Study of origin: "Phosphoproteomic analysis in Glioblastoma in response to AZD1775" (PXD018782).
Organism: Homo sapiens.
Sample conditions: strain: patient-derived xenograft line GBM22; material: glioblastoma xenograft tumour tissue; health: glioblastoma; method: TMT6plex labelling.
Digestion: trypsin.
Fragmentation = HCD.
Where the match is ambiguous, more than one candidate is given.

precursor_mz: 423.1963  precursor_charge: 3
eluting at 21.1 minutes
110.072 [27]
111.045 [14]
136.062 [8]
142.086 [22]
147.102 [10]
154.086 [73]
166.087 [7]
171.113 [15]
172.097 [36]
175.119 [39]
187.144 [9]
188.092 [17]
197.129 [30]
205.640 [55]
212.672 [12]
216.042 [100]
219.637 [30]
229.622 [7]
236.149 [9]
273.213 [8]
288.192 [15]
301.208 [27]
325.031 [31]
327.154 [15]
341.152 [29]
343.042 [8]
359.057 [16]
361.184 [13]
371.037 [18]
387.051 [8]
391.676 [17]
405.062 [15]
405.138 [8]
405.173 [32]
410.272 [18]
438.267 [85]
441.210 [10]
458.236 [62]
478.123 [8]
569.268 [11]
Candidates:
1) (tmt)-AHY(ph)EPADR - very high
Molecular formula: C49[13C]4H80N14[15N]O19P
Calculated monoisotopic mass: 1266.5597 Da
Precursor mass error: +5.8 ppm
Explained intensity: 48%
Backbone bonds with an ion: 6 of 7
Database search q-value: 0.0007
Source protein: Mitogen-activated protein kinase kinase kinase kinase 4 (MAP4K4, O95819)
Protein positions: 558-565
Species: Homo sapiens
Neutral mass: 1266.567 Da
Order taken from the database: A6-D7
Annotated peaks: {"Imm-H": 110.072, "y1": 175.119, "Imm-Y(ph)": 216.042, "b2++": 219.637, "y4++": 229.622, "a1": 273.213, "b1": 301.208, "b3++": 341.152, "y3": 361.184, "a2": 410.272, "b2": 438.267, "y4-NH3": 441.210, "y4": 458.236, "y5-H2O": 569.268}